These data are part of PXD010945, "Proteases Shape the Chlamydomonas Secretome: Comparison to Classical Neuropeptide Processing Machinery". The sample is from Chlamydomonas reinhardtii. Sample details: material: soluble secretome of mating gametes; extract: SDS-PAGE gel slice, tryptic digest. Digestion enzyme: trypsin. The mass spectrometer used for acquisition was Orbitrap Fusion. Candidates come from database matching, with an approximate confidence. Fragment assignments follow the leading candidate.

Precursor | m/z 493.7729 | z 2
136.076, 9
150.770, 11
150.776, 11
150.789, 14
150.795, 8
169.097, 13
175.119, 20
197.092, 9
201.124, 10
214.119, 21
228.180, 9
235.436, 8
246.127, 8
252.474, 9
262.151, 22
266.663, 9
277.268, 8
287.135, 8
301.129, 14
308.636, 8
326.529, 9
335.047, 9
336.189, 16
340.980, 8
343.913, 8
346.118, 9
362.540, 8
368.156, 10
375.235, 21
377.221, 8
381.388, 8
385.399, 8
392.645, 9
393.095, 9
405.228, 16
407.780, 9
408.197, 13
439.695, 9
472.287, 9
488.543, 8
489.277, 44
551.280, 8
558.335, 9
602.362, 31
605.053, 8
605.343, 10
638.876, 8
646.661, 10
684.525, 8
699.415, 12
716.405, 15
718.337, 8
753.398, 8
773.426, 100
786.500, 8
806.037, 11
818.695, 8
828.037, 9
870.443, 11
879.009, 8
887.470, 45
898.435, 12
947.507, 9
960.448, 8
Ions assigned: 175.119 (y1 +R); 262.151 (y2 +S); 375.235 (y3 +L); 489.277 (y4 +N); 602.362 (y5 +L); 716.405 (y6 +N); 773.426 (y7 +G); 887.470 (y8 +N); 214.119 (b2 +VN); 870.443 (y8-NH3); 197.092 (b2-NH3); 368.156 (b4-NH3); 201.124 (int. LS)
Interpretation: VNGNLNLSR
Reliability: confident
Also possible: none found
Mods: none
Calculated mass: 985.5305 Da
Share of listed intensity explained: 42%
Bond coverage: 8 of 8
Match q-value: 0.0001
Protein match: protein-serine/threonine phosphatase (CHLRE_09g410600v5, A8J4N7)
Species: Chlamydomonas reinhardtii
Observed mass: 985.531 Da
Stretches of unproven order: none